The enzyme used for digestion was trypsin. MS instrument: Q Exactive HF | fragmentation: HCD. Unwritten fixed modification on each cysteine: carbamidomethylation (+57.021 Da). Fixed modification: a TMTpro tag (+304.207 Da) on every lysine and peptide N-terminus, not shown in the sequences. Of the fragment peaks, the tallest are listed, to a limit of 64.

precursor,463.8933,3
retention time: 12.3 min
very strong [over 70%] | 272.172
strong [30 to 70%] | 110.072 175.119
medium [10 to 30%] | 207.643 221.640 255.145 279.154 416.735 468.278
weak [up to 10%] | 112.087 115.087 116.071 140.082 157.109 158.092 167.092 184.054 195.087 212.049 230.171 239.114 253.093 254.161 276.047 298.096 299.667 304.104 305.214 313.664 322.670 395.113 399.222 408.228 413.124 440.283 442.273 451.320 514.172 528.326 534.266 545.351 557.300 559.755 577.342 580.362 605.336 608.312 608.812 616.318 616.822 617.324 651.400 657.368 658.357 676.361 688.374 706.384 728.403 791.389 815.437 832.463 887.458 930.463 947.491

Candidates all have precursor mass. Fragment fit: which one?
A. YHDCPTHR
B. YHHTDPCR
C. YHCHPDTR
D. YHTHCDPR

D (YHTHCDPR). Matched b and y ions by option: 3 for A, 3 for B, 3 for C and 6 for D.

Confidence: 0.98
Interpreted peaks: 110.072 [imm. H], 112.087 [imm. R-NH3], 157.109 [y1-H2O], 158.092 [y1-NH3], 175.119 [y1], 239.114 [internal HT], 254.161 [y2-H2O], 255.145 [y2-NH3], 272.172 [y2], 298.096 [internal HC], 305.214 [intact tag], 413.124 [internal HCD], 440.283 [a1], 468.278 [b1], 514.172 [internal THCD], 559.755 [b6++], 577.342 [a2], 605.336 [b2], 688.374 [b3-H2O], 706.384 [b3]